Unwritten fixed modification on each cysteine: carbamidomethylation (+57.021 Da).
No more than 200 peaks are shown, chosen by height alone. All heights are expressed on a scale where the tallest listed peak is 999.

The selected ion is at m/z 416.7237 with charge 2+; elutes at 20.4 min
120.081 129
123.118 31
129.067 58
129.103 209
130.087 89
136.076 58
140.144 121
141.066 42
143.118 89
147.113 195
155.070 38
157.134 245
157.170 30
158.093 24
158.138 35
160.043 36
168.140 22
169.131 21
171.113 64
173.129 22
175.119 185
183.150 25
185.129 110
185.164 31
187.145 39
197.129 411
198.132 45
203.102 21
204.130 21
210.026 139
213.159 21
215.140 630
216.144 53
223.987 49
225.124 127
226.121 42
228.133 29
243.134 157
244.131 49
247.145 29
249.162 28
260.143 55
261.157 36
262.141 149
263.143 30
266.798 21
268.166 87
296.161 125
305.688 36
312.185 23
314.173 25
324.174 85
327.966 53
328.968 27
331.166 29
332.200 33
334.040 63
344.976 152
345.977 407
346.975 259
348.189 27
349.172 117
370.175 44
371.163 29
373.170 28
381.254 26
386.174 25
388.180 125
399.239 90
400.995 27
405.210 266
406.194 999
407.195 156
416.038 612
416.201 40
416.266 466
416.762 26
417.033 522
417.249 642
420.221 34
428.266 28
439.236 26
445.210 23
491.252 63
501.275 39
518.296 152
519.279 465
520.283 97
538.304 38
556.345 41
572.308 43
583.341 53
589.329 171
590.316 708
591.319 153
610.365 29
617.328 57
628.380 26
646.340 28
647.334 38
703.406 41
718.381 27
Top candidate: ELALGSN[Deamidated]K (confidence 98%)
PTMs: deamidation on N7
Theoretical neutral mass: 831.4338 Da
Mass error: -1.1 ppm
Matched intensity: 44%
Backbone bonds with an ion: 7 of 7
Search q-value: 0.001
From protein: Ribonuclease inhibitor (RNH1, P13489)
Position in protein: 231-238
Residues whose order the peaks leave open: none
Assigned peaks:
y1-H2O	129.10
y1-NH3	130.09
internal LG-CO	143.12
y1	147.11
internal LA-CO	157.13
internal LA-CO M+1	158.14
internal LG	171.11
internal LA	185.13
a2	215.14
a2 M+1	216.14
b2-H2O	225.12
b2	243.13
y2-H2O	244.13
y5++	260.14
y2	262.14
y2 M+1	263.14
b3-H2O	296.16
b3	314.17
y3-H2O	331.17
y3	349.17
internal LGSN[Deamidated]	373.17
y4-H2O	388.18
y4	406.19
y4 M+1	407.20
y5	519.28
y5 M+1	520.28
y6-H2O	572.31
y6	590.32
y6 M+1	591.32
y7	703.41

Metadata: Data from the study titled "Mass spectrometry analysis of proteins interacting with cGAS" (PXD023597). Species sampled: Homo sapiens. Experimental condition: strain: HEK293A; material: cell lysate immunoprecipitate; extract: S-protein agarose pull-down, SDS-PAGE gel slices, trypsin digest. The digest was prepared with trypsin. Instrument and fragmentation method: LTQ Orbitrap Elite, HCD.